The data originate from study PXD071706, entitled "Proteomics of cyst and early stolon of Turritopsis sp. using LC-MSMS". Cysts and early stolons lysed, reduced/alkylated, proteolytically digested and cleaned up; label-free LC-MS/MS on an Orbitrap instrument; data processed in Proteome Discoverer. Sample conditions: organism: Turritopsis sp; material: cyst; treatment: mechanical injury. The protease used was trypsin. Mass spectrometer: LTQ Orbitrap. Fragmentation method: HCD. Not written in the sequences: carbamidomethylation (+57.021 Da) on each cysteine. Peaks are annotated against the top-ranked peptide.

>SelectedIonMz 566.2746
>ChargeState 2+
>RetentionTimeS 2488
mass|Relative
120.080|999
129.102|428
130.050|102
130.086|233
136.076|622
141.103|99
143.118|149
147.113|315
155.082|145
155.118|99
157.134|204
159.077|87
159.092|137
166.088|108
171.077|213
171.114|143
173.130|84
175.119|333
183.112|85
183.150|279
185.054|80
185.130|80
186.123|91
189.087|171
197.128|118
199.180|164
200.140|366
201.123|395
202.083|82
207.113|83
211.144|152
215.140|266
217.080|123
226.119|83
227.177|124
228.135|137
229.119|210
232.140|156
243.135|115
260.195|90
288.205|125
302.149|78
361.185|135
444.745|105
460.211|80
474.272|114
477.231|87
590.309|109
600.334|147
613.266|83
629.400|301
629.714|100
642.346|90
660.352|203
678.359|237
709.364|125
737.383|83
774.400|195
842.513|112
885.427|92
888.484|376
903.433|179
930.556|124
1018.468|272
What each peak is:
- 175.119: y1 +R
- 232.140: y2 +G
- 361.185: y3 +E
- 474.272: y4 +L
- 660.352: y5 +W
- 774.400: y6 +N
- 903.433: y7 +E
- 1018.468: y8 +D
- 229.119: b2 +ID
- 642.346: y5-H2O
- 885.427: y7-H2O
- 201.123: a2
- 159.092: W immonium
ID: IDENWLEGR
Reliability: 99%
Modifications: none; Formula: C49H74N14O17; Precursor error: -0.9 ppm; Backbone bonds with an ion: 8 of 8; Measured neutral mass: 1130.535 Da